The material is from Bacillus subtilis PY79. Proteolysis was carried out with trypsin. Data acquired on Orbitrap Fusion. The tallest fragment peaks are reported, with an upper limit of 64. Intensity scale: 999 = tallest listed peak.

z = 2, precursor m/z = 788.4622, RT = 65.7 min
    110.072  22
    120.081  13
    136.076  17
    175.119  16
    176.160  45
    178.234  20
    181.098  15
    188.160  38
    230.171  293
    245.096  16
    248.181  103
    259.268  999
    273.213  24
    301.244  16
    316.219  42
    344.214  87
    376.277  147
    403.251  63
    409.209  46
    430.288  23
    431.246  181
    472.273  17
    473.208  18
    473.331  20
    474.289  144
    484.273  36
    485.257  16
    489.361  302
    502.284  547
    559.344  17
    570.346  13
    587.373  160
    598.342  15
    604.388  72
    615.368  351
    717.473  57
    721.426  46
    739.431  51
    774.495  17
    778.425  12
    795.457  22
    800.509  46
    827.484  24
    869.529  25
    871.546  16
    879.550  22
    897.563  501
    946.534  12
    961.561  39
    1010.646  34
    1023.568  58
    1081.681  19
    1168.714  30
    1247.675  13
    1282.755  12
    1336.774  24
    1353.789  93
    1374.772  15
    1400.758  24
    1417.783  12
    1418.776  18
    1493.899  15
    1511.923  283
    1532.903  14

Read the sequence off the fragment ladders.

The precursor, m/z 788.4622 with charge state 2+, has neutral mass 1574.910 Da.

y ladder from the C-terminus, baseline water + proton = 19.018:
y1 376.277: +357.259 = K(+229.16)
y2 489.361: +113.084 = L/I
y3 604.388: +115.027 = D
y4 717.473: +113.085 = L/I
y6 961.561: +244.088 = a gap that may be D + E, or M(+15.99) + P (this step gives no order)
End of the y ladder to MH+: 614.36 = unidentified residues

From the N-terminus, the b series, with one proton (1.007) as its origin:
b1 344.214: +343.207 = N with the terminal +229.16
b2 431.246: +87.032 = S
b3 502.284: +71.038 = A
b4 615.368: +113.084 = L/I

Putting the steps together: (+229.16)-NSAL(244.088 Da)LDLK(+229.16). This is not a full sequence. Each L may be isoleucine.

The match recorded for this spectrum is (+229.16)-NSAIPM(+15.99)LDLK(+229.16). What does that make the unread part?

PM(+15.99) weighs 244.088, for the gap of 244.088.
Its calculated mass is 1574.911 Da, and the precursor gives 1574.910.

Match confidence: 99%
Ion assignments: 376.28 = y1, 489.36 = y2, 604.39 = y3, 717.47 = y4, 961.56 = y6, 344.21 = b1, 431.25 = b2, 502.28 = b3, 615.37 = b4, 800.51 = y5-CH4SO, 897.56 = y6-CH4SO, 1010.65 = y7-CH4SO, 1081.68 = y8-CH4SO, 1168.71 = y9-CH4SO, 484.27 = b3-H2O, 485.26 = b3-NH3, 598.34 = b4-NH3, 795.46 = b6-CH4SO, 1023.57 = b8-CH4SO, 316.22 = a1, 403.25 = a2, 474.29 = a3, 587.37 = a4, 473.21 = internal PM(+15.99)LD, 230.17 = intact tag